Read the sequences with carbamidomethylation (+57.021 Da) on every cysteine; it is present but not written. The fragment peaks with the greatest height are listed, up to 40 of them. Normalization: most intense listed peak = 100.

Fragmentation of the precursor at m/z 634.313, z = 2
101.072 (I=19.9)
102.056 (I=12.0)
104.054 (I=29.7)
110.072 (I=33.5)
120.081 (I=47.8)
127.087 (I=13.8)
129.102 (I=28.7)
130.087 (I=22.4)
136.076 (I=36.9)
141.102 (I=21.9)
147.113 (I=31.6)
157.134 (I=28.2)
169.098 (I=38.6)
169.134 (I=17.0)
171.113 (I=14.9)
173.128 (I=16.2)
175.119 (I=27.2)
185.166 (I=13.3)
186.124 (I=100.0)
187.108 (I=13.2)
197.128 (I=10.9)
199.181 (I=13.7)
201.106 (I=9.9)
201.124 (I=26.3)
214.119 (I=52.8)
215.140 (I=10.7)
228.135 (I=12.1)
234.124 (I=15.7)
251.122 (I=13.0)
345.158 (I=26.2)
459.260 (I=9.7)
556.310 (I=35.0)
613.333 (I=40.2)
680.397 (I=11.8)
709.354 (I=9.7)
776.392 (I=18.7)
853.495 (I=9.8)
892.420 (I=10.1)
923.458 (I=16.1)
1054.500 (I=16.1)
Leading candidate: NVMFYGPPGTGK (high)
PTMs: none
Share of listed intensity explained: 56%
Backbone bonds with an ion: 7 of 11
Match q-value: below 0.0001
Residues the ladder does not order: N1-V2, P8-G11
Peaks accounted for: y1 +K at 147.113, y5 at 459.260, y6 +P at 556.310, y7 +G at 613.333, y8 +Y at 776.392, y9 +F at 923.458, y10 +M at 1054.500, b2 +NV at 214.119, b3 +M at 345.158, y1-H2O at 129.102, y1-NH3 at 130.087, y2-NH3 at 187.108, a2 at 186.124, M immonium at 104.054, F immonium at 120.081, Y immonium at 136.076

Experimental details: The proteins were cleaved with trypsin. Fragmentation type: HCD.